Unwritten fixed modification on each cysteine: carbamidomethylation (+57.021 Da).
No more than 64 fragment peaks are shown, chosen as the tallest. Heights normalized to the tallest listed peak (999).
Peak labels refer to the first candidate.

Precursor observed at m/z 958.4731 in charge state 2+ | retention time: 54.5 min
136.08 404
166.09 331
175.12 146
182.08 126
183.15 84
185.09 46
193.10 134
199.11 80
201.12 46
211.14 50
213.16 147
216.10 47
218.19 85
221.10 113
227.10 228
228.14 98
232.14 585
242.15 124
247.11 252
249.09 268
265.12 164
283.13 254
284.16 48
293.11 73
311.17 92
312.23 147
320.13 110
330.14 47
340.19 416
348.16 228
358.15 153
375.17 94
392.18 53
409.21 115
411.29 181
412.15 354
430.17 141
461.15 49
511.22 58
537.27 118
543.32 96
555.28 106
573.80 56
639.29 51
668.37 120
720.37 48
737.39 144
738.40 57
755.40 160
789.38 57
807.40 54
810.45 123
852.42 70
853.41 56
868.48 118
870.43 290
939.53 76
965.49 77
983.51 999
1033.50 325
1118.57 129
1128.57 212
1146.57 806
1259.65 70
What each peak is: {"immonium Y": 136.08, "y1": 182.08, "a2": 183.15, "int PE-CO": 199.11, "int LS": 201.12, "b2": 211.14, "int SQ": 216.10, "int M[Oxidation]T-CO": 221.10, "int PE": 227.10, "int QV": 228.14, "int IQ": 242.15, "int VM[Oxidation]": 247.11, "int M[Oxidation]T": 249.09, "y2-H2O": 265.12, "y2": 283.13, "b3": 340.19, "int VM[Oxidation]T": 348.16, "int QVM[Oxidation]": 375.17, "int LDY": 392.18, "y3-H2O": 412.15, "y3": 430.17, "y4-H2O": 511.22, "y5-H2O": 639.29, "b6": 668.37, "b7-H2O": 737.39, "b7": 755.40, "b8": 868.48, "b9-H2O": 965.49, "b9": 983.51, "a10": 1118.57, "b10-H2O": 1128.57, "b10": 1146.57, "b11": 1259.65}
Sequence: IPELSQSLDYIQVM[Oxidation]TY
Match confidence: 0.99
Calculated monoisotopic mass: 1914.9285 Da
Bond coverage: 11 of 15

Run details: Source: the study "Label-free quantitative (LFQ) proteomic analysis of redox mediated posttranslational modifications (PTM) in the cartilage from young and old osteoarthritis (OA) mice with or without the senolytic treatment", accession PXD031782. Sample source (organism): Mus musculus. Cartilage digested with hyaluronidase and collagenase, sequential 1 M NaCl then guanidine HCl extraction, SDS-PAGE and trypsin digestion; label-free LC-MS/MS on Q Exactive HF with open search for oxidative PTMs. Recorded for this sample: strain: C57BL/6; material: knee joint cartilage; health: osteoarthritis (anterior cruciate ligament transection). The protein sample was treated with trypsin for digestion. The instrument used was Q Exactive HF.